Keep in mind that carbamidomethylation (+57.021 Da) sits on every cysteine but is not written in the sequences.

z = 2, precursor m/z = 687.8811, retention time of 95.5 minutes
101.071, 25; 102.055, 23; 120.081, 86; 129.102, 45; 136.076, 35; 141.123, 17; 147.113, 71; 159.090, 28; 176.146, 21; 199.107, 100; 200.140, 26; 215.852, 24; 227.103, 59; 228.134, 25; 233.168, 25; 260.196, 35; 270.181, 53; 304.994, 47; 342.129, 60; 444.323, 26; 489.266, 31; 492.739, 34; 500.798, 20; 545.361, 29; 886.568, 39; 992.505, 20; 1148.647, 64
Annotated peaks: y(1) (147.11); y(2) (260.20); y(4) (444.32); y(5) (545.36); y(8) (886.57); y(10) (1148.65); b(2) (227.10); b(3) (342.13); y(1)-H2O (129.10); a(2) (199.11); imm E (102.06); imm F (120.08)
Interpretation: PEDFDLLTAILK, 99%
PTMs: none; Theoretical neutral mass: 1373.7442 Da; Matched intensity: 60%; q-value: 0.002; Specificity: one end was not made by the enzyme; Order taken from the database: P1-E2, D5-L7, A9-I10

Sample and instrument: The digesting enzyme was trypsin. Setup: Q Exactive HF-X, HCD.